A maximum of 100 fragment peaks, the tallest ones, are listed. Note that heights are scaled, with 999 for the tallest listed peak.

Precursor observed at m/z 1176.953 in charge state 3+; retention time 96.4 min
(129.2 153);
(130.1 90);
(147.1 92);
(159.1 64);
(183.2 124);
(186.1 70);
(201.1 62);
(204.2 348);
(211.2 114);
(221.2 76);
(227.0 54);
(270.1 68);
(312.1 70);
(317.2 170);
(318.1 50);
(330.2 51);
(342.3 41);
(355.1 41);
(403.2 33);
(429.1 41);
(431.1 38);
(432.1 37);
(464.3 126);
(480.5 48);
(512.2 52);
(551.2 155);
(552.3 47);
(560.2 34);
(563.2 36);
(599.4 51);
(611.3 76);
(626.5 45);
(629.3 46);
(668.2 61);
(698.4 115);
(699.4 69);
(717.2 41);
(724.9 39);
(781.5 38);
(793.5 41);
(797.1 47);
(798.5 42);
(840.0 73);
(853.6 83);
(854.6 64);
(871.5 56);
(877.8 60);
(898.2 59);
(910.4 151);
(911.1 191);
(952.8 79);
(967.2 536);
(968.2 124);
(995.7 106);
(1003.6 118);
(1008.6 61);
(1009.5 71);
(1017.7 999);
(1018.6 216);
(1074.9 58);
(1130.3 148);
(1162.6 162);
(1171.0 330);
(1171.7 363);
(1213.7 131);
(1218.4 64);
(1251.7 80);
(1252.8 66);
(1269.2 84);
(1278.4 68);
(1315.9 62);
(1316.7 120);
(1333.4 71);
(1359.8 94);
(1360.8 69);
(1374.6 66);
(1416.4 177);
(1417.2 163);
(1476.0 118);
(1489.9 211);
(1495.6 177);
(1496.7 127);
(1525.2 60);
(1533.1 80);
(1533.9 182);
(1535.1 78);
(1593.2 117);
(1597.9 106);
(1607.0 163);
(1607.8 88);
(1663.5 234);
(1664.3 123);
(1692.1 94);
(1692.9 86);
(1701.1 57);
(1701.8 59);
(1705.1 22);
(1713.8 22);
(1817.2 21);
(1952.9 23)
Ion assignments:
- b19^2, 1017.7
- b18^2, 967.2
- y2, 204.2
- precursor-18^3, 1171.0
- b30^2, 1663.5
- b27^2, 1489.9
- b26^2, 1416.4
- y3, 317.2
- b29^2, 1607.0
- y5, 551.2
- b17^2, 910.4
- b21^2, 1130.3
- y4, 464.3
- y6, 698.4
- b29-18^2, 1597.9
- b25^2, 1359.8
- b31^2, 1692.1
- y1, 147.1
- b28^2, 1533.1
- b23^2, 1251.7
- y9-18, 1009.5
- y2-18, 186.1
- y3^2, 159.1
- b5-18, 512.2
- y5 iso1, 552.3
- y7-18, 793.5
Potential peptides:
* [+42.0106]-SSGQQPPRRVTNVGSLLLTPQENESLFSFLGK [0.99]
Modifications: acetylation on the N-terminus
Share of listed intensity explained: 44%
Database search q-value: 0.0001
From protein: Actin nucleation-promoting factor WASL (Wasl, Q91YD9)
Position in protein: 2-33
Taxon: Mus musculus
Neutral mass: 3527.837 Da
Order not shown by the fragments: S1-L17, P20-Q21, E22-N23, E24-S25

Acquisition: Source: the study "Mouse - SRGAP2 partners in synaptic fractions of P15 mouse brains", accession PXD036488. Taxon: Mus musculus. Sample conditions: strain: Swiss; material: brain synaptic membrane fraction; time: postnatal day 15; extract: co-immunoprecipitation, on-bead tryptic digest. Proteolytic enzyme: trypsin. MS2 spectra: HCD, acquired on Orbitrap Fusion. Low-resolution MS/MS; allow 0.5 m/z on fragment masses.